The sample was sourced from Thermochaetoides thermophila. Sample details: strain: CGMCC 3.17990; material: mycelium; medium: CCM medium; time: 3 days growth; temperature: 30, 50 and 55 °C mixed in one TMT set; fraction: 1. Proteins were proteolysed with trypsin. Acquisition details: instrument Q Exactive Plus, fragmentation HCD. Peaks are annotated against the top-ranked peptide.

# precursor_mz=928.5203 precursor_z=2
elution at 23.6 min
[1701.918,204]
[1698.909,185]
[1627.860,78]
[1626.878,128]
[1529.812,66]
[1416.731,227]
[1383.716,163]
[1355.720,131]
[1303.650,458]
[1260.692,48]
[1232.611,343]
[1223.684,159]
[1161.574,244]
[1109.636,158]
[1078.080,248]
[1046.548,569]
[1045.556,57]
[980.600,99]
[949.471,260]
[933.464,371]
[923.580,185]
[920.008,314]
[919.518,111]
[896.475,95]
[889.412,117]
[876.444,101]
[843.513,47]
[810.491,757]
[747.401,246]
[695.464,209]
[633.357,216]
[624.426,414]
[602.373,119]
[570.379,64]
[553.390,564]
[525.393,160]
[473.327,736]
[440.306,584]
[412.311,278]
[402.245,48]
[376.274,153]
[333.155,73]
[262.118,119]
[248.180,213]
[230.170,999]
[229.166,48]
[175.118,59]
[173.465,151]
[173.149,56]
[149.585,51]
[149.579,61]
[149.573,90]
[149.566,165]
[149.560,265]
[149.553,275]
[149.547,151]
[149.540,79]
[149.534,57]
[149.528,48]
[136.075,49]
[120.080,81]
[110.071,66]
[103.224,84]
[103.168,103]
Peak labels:
  376.274 y1 +K[TMT6plex]
  473.327 y2 +P
  633.357 y3 +C[Carbamidomethyl]
  747.401 y4 +N
  876.444 y5 +E
  933.464 y6 +G
  1046.548 y7 +L
  1161.574 y8 +D
  1232.611 y9 +A
  1303.650 y10 +A
  1416.731 y11 +I
  1529.812 y12 +I
  440.306 b2 +[TMT6plex]-PI
  553.390 b3 +I
  624.426 b4 +A
  695.464 b5 +A
  810.491 b6 +D
  923.580 b7 +L
  980.600 b8 +G
  1109.636 b9 +E
  1223.684 b10 +N
  1383.716 b11 +C[Carbamidomethyl]
  412.311 a2
  525.393 a3
  1355.720 a11
  919.518 prec-H2O++
  920.008 prec-NH3++
  230.170 cleaved tag
Candidates: {"[TMT6plex]-PIIAADLGENC[Carbamidomethyl]PK[TMT6plex]": "firm"}
Elemental formula: C76[13C]8H140N18[15N]2O24S
Calculated monoisotopic mass: 1855.0279 Da
Precursor error: -1.0 ppm
Matched intensity: 69%
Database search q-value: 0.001
From protein: Putative high mobility group protein (CTHT_0060550, G0SF24)
Observed mass: 1855.026 Da
Order taken from the database: none